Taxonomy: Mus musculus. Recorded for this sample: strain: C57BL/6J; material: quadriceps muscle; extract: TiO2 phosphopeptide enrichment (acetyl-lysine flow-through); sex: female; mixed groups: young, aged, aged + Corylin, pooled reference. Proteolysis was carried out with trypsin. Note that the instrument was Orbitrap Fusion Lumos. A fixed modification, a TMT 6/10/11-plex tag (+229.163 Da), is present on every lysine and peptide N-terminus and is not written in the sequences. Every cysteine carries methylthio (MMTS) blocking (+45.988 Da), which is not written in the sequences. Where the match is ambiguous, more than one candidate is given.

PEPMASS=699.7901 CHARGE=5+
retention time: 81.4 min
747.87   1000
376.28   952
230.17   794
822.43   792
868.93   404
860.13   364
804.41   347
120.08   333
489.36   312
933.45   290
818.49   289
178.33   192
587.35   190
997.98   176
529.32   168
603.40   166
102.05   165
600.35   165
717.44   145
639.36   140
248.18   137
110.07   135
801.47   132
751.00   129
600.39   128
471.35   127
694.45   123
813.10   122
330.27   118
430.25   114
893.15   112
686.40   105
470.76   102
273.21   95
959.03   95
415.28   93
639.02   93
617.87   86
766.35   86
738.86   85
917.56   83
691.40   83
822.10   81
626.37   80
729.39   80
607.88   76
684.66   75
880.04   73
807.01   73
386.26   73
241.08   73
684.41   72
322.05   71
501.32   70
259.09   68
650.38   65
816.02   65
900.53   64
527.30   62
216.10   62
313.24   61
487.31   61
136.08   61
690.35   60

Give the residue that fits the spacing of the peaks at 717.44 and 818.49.
Here the gap is 101.05, a match for threonine (T) with its residue mass of 101.05.

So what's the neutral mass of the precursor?
It comes to 3493.914 Da, via (m/z − 1.00728) × 5.

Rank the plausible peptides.
#1 AEVAESKCGDLEEELKIVTNNLK [firm]

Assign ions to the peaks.
y1 = 376.28 | y2 = 489.36 | y3 = 603.40 | y4 = 717.44 | y5 = 818.49 | y6 = 917.56 | y8++ = 694.45 | y9++ = 751.00 | y11++ = 880.04 | b2 = 430.25 | b3 = 529.32 | b4 = 600.35 | b5 = 729.39 | b7++ = 587.35 | b9++ = 690.35 | b10++ = 747.87 | b11++ = 804.41 | b12++ = 868.93 | b13++ = 933.45 | b14++ = 997.98 | b16+++ = 822.43 | b17+++ = 860.13 | b18+++ = 893.15 | y2-H2O = 471.35 | y5-NH3 = 801.47 | y6-NH3 = 900.53 | y10-NH3++ = 807.01 | b10-H2O++ = 738.86 | a1 = 273.21 | a3 = 501.32 | internal-TN = 216.10 | internal-EE-H2O = 241.08 | internal-EE = 259.09 | internal-CGD = 322.05 | internal-ELK = 600.39 | immonium E = 102.05 | whole tag = 230.17

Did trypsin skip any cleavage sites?
2 (after K7 and K16).

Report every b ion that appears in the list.
b2, b3, b4, b5, b7, b9, b10, b11, b12, b13, b14, b16, b17 and b18.

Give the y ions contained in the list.
y1, y2, y3, y4, y5, y6, y8, y9 and y11.

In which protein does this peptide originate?
Tropomyosin beta chain (Tpm2, P58774), residues 183 to 205.